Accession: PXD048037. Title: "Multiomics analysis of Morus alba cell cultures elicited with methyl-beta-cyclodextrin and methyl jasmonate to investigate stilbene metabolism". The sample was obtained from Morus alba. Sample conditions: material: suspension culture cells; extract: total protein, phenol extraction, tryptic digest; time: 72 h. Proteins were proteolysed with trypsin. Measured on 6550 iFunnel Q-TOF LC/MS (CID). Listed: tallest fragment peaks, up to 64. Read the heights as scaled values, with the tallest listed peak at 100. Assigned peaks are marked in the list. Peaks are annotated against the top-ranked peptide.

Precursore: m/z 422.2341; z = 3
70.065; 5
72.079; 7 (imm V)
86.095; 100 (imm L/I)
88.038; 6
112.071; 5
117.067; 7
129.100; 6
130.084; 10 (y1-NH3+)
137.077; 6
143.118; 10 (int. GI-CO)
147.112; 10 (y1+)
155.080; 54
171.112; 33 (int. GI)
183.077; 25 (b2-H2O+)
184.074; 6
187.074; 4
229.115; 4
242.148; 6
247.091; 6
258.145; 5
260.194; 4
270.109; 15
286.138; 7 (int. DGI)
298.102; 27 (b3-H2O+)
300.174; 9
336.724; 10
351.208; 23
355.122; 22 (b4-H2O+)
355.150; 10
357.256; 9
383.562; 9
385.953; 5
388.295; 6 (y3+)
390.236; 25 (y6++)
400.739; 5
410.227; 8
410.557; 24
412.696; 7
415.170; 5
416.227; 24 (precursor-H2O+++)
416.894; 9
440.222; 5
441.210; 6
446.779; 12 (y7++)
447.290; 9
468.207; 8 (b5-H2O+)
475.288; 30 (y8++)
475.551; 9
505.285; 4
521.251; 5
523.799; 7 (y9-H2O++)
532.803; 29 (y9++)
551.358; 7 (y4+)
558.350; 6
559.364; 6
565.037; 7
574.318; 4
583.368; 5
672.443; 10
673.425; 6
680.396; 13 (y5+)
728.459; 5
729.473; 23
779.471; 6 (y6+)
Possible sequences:
#1 EADGIVEYLKK, 99%
Calculated monoisotopic mass: 1263.6711 Da; Error: +7.4 ppm; Protein: Protein disulfide-isomerase (L484_013361, W9R743); Residues: 127-137; Precursor neutral mass: 1263.680 Da; Order not shown by the fragments: E1-A2, L9-K10